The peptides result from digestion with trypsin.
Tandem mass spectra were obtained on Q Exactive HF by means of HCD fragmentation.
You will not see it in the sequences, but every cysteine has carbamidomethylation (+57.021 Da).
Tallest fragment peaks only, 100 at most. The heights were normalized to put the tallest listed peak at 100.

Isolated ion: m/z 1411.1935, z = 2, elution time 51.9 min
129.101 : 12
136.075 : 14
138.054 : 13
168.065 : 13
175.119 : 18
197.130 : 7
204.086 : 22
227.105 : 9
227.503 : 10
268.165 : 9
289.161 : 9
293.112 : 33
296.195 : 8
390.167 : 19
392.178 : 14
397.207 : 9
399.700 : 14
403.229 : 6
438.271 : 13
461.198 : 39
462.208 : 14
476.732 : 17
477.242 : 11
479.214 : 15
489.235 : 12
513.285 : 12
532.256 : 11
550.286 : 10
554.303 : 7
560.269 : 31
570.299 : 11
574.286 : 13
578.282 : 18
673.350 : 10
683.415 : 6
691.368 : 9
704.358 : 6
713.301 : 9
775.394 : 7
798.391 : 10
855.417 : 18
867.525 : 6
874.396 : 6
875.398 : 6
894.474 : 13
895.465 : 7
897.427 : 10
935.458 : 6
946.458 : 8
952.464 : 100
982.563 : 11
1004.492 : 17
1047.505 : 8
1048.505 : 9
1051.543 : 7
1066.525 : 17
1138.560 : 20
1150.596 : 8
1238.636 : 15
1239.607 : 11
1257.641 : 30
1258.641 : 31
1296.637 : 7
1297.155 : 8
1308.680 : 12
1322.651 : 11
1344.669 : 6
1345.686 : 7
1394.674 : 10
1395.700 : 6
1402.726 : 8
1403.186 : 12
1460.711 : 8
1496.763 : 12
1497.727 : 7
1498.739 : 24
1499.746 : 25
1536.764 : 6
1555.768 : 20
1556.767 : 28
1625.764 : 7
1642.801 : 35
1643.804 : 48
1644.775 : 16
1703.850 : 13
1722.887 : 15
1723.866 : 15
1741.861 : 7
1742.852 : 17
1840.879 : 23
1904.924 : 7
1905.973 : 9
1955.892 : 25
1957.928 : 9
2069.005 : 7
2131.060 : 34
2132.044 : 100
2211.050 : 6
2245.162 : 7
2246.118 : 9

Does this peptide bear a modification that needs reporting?
None.

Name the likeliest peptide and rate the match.
YEVSVIPEYVSGPGSPLTGNAATEEVR, 99%

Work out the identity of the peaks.
136.075 (Y immonium), 175.119 (y(1)+), 293.112 (b(2)+), 390.167 (internal PEY), 392.178 (b(3)+), 403.229 (y(3)+), 461.198 (b(4)-H2O+), 479.214 (b(4)+), 489.235 (internal PEYV), 550.286 (a(5)+), 560.269 (b(5)-H2O+), 578.282 (b(5)+), 673.350 (b(6)-H2O+), 691.368 (b(6)+), 704.358 (y(6)+), 775.394 (y(7)+), 946.458 (y(9)+), 1047.505 (y(10)+), 1048.505 (y(10)+ iso1), 1257.641 (y(12)+), 1258.641 (y(12)+ iso1), 1344.669 (y(13)+), 1498.739 (y(15)+), 1499.746 (y(15)+ iso1), 1555.768 (y(16)+), 1556.767 (y(16)+ iso1), 1625.764 (y(17)-NH3+), 1642.801 (y(17)+), 1643.804 (b(16)-H2O+), 1723.866 (y(18)-H2O+), 1741.861 (y(18)+), 1904.924 (y(19)+)

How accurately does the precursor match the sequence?
From the calculated m/z, 1411.1982, an error of -3.3 ppm follows.

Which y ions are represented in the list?
y1, y3, y6, y7, y9, y10, y12, y13, y15, y16, y17, y18 and y19.

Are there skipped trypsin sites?
None were missed.

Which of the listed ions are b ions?
b2, b3, b4, b5 and b6.